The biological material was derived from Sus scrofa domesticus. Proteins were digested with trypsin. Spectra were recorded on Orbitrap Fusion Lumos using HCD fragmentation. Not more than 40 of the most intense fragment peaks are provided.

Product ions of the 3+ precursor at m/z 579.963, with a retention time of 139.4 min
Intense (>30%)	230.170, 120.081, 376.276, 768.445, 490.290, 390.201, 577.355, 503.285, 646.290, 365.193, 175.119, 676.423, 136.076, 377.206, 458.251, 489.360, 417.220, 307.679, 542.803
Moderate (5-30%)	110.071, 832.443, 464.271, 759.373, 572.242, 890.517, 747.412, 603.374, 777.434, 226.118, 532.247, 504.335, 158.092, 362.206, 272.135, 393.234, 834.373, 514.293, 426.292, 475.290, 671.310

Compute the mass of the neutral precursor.
M = (m/z − 1.00728) × 3 = 1736.867 Da.

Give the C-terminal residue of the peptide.
R (arginine).

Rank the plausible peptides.
(+229.16)-M(+15.99)LLNDFLNDQNR
Assignment confidence: 99%

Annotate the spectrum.
m/z 175.119: y1
m/z 417.220: y3
m/z 532.247: y4
m/z 646.290: y5
m/z 759.373: y6
m/z 377.206: b1
m/z 490.290: b2
m/z 603.374: b3
m/z 832.443: b5
m/z 158.092: y1-17
m/z 272.135: y2-17
m/z 426.292: b2-64
m/z 768.445: b5-64
m/z 120.081: F immonium
m/z 230.170: cleaved tag

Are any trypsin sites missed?
No missed sites.

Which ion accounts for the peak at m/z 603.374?
What appears at m/z 603.374 is b3, namely the first 3 residues (MLL), charge 1+.

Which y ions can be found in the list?
y1, y3, y4, y5 and y6.